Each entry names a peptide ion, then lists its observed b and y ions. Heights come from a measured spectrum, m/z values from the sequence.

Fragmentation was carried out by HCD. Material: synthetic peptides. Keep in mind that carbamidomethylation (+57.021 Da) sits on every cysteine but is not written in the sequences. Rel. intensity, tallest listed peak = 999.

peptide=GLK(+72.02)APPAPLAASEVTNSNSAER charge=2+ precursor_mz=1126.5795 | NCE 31
1. 905.95, 999 [y_18^2+]
2. 371.23, 335 [b_3]
3. 1810.89, 171 [y_18]
4. 442.27, 146 [b_4]
5. 941.47, 122 [y_19^2+]
6. 1545.75, 122 [y_15]
7. 175.12, 94 [y_1]
8. 1264.58, 59 [y_12]
9. 171.11, 54 [b_2]
10. 707.41, 43 [b_7]
11. 1193.54, 42 [y_11]
12. 878.40, 37 [y_8]
13. 539.32, 36 [b_5]
14. 977.46, 36 [y_9]
15. 1616.79, 35 [y_16]
16. 1335.61, 31 [y_13]
17. 663.31, 29 [y_6]
18. 375.20, 23 [y_3]
19. 1881.93, 21 [y_19]
20. 777.35, 13 [y_7]
21. 917.55, 11 [b_9]
22. 1475.81, 11 [b_15]
23. 808.90, 8 [y_16^2+]
24. 804.46, 8 [b_8]
25. 1713.84, 6 [y_17]
26. 462.23, 6 [y_4]
27. 1589.85, 5 [b_16]
28. 304.16, 3 [y_2]

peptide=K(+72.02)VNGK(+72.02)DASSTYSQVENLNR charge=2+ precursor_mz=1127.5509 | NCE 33
1. 1583.73, 999 [y_14]
2. 1310.63, 941 [y_11]
3. 1397.67, 927 [y_12]
4. 959.49, 741 [y_8]
5. 1468.70, 695 [y_13]
6. 1122.55, 683 [y_9]
7. 1223.60, 621 [y_10]
8. 516.29, 610 [y_4]
9. 645.33, 572 [y_5]
10. 300.19, 522 [b_2]
11. 744.40, 460 [y_6]
12. 414.23, 440 [b_3]
13. 175.12, 322 [y_1]
14. 872.46, 291 [y_7]
15. 402.25, 284 [y_3]
16. 1840.87, 248 [y_16]
17. 289.16, 243 [y_2]
18. 471.26, 241 [b_4]
19. 1954.91, 186 [y_17]
20. 786.40, 122 [b_6]
21. 1783.85, 109 [y_15]
22. 671.37, 86 [b_5]

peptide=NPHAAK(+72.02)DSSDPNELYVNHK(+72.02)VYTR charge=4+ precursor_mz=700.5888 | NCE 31
1. 852.94, 999 [y_13^2+]
2. 568.96, 693 [y_13^3+]
3. 212.10, 449 [b_2]
4. 989.52, 400 [y_7]
5. 626.33, 369 [y_9^2+]
6. 738.41, 368 [y_5]
7. 491.24, 324 [b_5]
8. 804.41, 321 [y_12^2+]
9. 682.87, 321 [y_10^2+]
10. 403.69, 300 [b_7^2+]
11. 439.23, 287 [y_3]
12. 691.35, 247 [b_6]
13. 538.30, 224 [y_4]
14. 1251.65, 219 [y_9]
15. 806.38, 204 [b_7]
16. 747.39, 201 [y_11^2+]
17. 1088.58, 193 [y_8]
18. 447.21, 193 [b_8^2+]
19. 346.18, 178 [b_6^2+]
20. 875.47, 176 [y_6]
21. 1095.47, 167 [b_10]
22. 175.12, 158 [y_1]
23. 544.80, 137 [y_8^2+]
24. 495.26, 132 [y_7^2+]
25. 910.45, 131 [y_14^2+]
26. 420.20, 121 [b_4]
27. 349.16, 104 [b_3]
28. 1364.73, 95 [y_10]
29. 276.17, 83 [y_2]
30. 548.24, 82 [b_10^2+]
31. 893.41, 72 [b_8]
32. 997.48, 65 [y_16^2+]
33. 953.97, 55 [y_15^2+]
34. 980.44, 41 [b_9]
35. 1493.77, 35 [y_11]
36. 490.73, 27 [b_9^2+]
37. 1055.00, 17 [y_17^2+]
38. 863.42, 11 [y_21^3+]
39. 246.12, 11 [b_5^2+]
40. 369.71, 9 [y_5^2+]
41. 1435.61, 9 [b_13]
42. 596.77, 8 [b_11^2+]
43. 962.94, 8 [b_17^2+]
44. 607.30, 6 [y_14^3+]
45. 718.31, 5 [b_13^2+]
46. 1192.52, 1 [b_11]

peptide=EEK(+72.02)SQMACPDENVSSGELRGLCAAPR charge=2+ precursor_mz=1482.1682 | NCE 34
1. 343.21, 999 [y_3]
2. 259.09, 726 [b_2]
3. 175.12, 579 [y_1]
4. 272.17, 568 [y_2]

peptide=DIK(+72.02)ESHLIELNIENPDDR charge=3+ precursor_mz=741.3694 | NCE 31
1. 745.31, 999 [y_6]
2. 616.27, 731 [y_5]
3. 290.15, 702 [y_2]
4. 175.12, 581 [y_1]
5. 1137.58, 522 [b_9]
6. 502.23, 521 [y_4]
7. 858.40, 360 [y_7]
8. 895.45, 325 [b_7]
9. 1008.54, 253 [b_8]
10. 972.44, 235 [y_8]
11. 1364.71, 229 [b_11]
12. 229.12, 221 [b_2]
13. 569.29, 184 [b_9^2+]
14. 909.47, 174 [b_15^2+]
15. 782.37, 174 [b_6]
16. 429.23, 167 [b_3]
17. 448.23, 152 [b_7^2+]
18. 251.62, 142 [y_4^2+]
19. 1214.56, 109 [y_10]
20. 1250.66, 90 [b_10]
21. 789.40, 84 [y_13^2+]
22. 1085.52, 66 [y_9]
23. 997.49, 57 [y_16^2+]
24. 391.69, 56 [b_6^2+]
25. 739.40, 48 [b_12^2+]
26. 625.83, 41 [b_10^2+]
27. 405.17, 39 [y_3]
28. 215.12, 27 [b_3^2+]
29. 429.70, 17 [y_7^2+]
30. 1440.73, 10 [y_12]
31. 1606.83, 9 [b_13]
32. 682.86, 4 [b_11^2+]
33. 504.77, 4 [b_8^2+]

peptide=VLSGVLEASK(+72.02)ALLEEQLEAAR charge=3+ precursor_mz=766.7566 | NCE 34
1. 945.46, 999 [y_8]
2. 1058.55, 702 [y_9]
3. 816.42, 621 [y_7]
4. 446.24, 387 [y_4]
5. 687.38, 343 [y_6]
6. 317.19, 328 [y_3]
7. 559.32, 317 [y_5]
8. 1171.63, 310 [y_10]
9. 1242.67, 266 [y_11]
10. 175.12, 231 [y_1]
11. 213.16, 206 [b_2]
12. 1127.63, 179 [b_11]
13. 246.16, 150 [y_2]
14. 357.21, 141 [b_4]
15. 769.45, 138 [b_8]
16. 456.28, 123 [b_5]
17. 698.41, 72 [b_7]
18. 1529.82, 70 [y_13]
19. 1056.59, 61 [b_10]
20. 569.37, 45 [b_6]
21. 1600.85, 44 [y_14]
22. 1442.78, 42 [y_12]
23. 856.48, 42 [b_9]
24. 1043.55, 41 [y_19^2+]
25. 300.19, 34 [b_3]
26. 1240.71, 34 [b_12]
27. 564.32, 34 [b_11^2+]
28. 344.19, 16 [y_6^2+]
29. 1729.90, 13 [y_15]

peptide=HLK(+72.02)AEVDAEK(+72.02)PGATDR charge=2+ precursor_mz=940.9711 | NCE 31
1. 251.15, 999 [b_2]
2. 616.30, 968 [y_6]
3. 175.12, 730 [y_1]
4. 1430.68, 630 [y_13]
5. 451.27, 519 [b_3]
6. 1630.79, 477 [y_14]
7. 1265.64, 471 [b_10]
8. 1016.50, 252 [y_9]
9. 1131.53, 250 [y_10]
10. 522.30, 242 [b_4]
11. 1359.64, 225 [y_12]
12. 462.23, 215 [y_4]
13. 936.48, 202 [b_8]
14. 816.42, 186 [y_7]
15. 651.35, 169 [b_5]
16. 1230.60, 167 [y_11]
17. 391.19, 165 [y_3]
18. 865.44, 156 [b_7]
19. 945.46, 100 [y_8]
20. 750.41, 95 [b_6]
21. 1065.52, 41 [b_9]
22. 1706.82, 23 [b_15]
23. 519.25, 13 [y_5]

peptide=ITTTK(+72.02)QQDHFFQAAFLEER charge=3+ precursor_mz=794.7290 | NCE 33
1. 1110.56, 999 [y_9]
2. 764.39, 939 [y_6]
3. 835.43, 913 [y_7]
4. 175.12, 730 [y_1]
5. 1257.63, 706 [y_10]
6. 693.36, 629 [y_5]
7. 1084.52, 626 [y_17^2+]
8. 963.49, 622 [y_8]
9. 215.14, 588 [b_2]
10. 983.48, 538 [y_15^2+]
11. 304.16, 507 [y_2]
12. 1034.00, 415 [y_16^2+]
13. 1394.69, 392 [y_11]
14. 1135.05, 365 [y_18^2+]
15. 546.29, 339 [y_4]
16. 629.32, 330 [y_10^2+]
17. 433.20, 276 [y_3]
18. 1509.71, 224 [y_12]
19. 883.42, 185 [y_14^2+]
20. 697.85, 145 [y_11^2+]
21. 1637.77, 130 [y_13]
22. 975.49, 100 [b_16^2+]
23. 819.39, 96 [y_13^2+]
24. 373.21, 78 [b_6^2+]
25. 1104.53, 68 [b_18^2+]
26. 755.36, 62 [y_12^2+]
27. 1765.83, 53 [y_14]
28. 1272.62, 45 [b_10]
29. 1125.55, 39 [b_9]

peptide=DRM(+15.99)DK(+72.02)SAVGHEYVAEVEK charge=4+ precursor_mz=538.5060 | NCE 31
1. 147.11, 999 [y_1]
2. 580.78, 626 [y_10^2+]
3. 709.35, 626 [y_13^2+]
4. 552.27, 593 [y_9^2+]
5. 630.32, 536 [y_11^2+]
6. 665.84, 464 [y_12^2+]
7. 534.20, 444 [b_4]
8. 276.16, 394 [y_2]
9. 575.30, 385 [y_5]
10. 837.44, 281 [y_7]
11. 411.18, 217 [b_6^2+]
12. 966.48, 217 [y_8]
13. 444.23, 211 [y_12^3+]
14. 367.66, 207 [b_5^2+]
15. 734.31, 194 [b_5]
16. 674.37, 188 [y_6]
17. 375.22, 170 [y_3]
18. 657.79, 167 [b_11^2+]
19. 739.32, 164 [b_12^2+]
20. 821.35, 158 [b_6]
21. 1160.56, 123 [y_10]
22. 419.17, 123 [b_3]
23. 272.14, 104 [b_2]
24. 824.38, 103 [b_14^2+]
25. 892.38, 69 [b_7]
26. 593.27, 62 [b_10^2+]
27. 1103.54, 56 [y_9]
28. 438.86, 54 [b_11^3+]
29. 788.86, 47 [b_13^2+]
30. 288.16, 35 [y_5^2+]
31. 210.09, 31 [b_3^2+]
32. 419.22, 26 [y_7^2+]
33. 866.92, 24 [y_15^2+]
34. 809.41, 21 [y_14^2+]
35. 1048.47, 16 [b_9]
36. 368.52, 15 [y_9^3+]
37. 267.60, 8 [b_4^2+]
38. 331.16, 7 [b_8^3+]
39. 337.69, 4 [y_6^2+]
40. 991.45, 4 [b_8]

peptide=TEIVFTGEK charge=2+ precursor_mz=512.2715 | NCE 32
1. 231.10, 999 [b_2]
2. 793.45, 762 [y_7]
3. 680.36, 465 [y_6]
4. 581.29, 438 [y_5]
5. 434.22, 224 [y_4]
6. 344.18, 169 [b_3]
7. 333.18, 136 [y_3]
8. 147.11, 94 [y_1]
9. 276.16, 65 [y_2]
10. 922.49, 37 [y_8]
11. 443.25, 26 [b_4]
12. 748.39, 5 [b_7]
13. 461.75, 5 [y_8^2+]
14. 291.15, 2 [y_5^2+]
15. 877.43, 1 [b_8]

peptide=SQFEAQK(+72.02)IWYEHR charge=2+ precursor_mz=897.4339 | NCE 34
1. 216.10, 999 [b_2]
2. 175.12, 889 [y_1]
3. 312.18, 706 [y_2]
4. 790.36, 621 [y_5]
5. 1103.56, 572 [y_7]
6. 903.45, 554 [y_6]
7. 1302.66, 505 [y_9]
8. 604.28, 250 [y_4]
9. 1578.77, 216 [y_11]
10. 1431.70, 215 [y_10]
11. 891.42, 181 [b_7]
12. 441.22, 176 [y_3]
13. 363.17, 148 [b_3]

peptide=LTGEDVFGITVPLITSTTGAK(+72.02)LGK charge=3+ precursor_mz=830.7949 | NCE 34
1. 1035.57, 999 [y_10]
2. 746.44, 529 [y_7]
3. 645.39, 519 [y_6]
4. 934.52, 423 [y_9]
5. 1358.79, 420 [y_13]
6. 215.14, 402 [b_2]
7. 847.49, 340 [y_8]
8. 517.33, 313 [y_4]
9. 317.22, 300 [y_3]
10. 147.11, 291 [y_1]
11. 204.13, 289 [y_2]
12. 1132.59, 213 [b_11]
13. 819.39, 211 [b_8]
14. 1148.65, 206 [y_11]
15. 1033.52, 192 [b_10]
16. 516.23, 162 [b_5]
17. 272.16, 162 [b_3]
18. 615.30, 154 [b_6]
19. 588.37, 145 [y_5]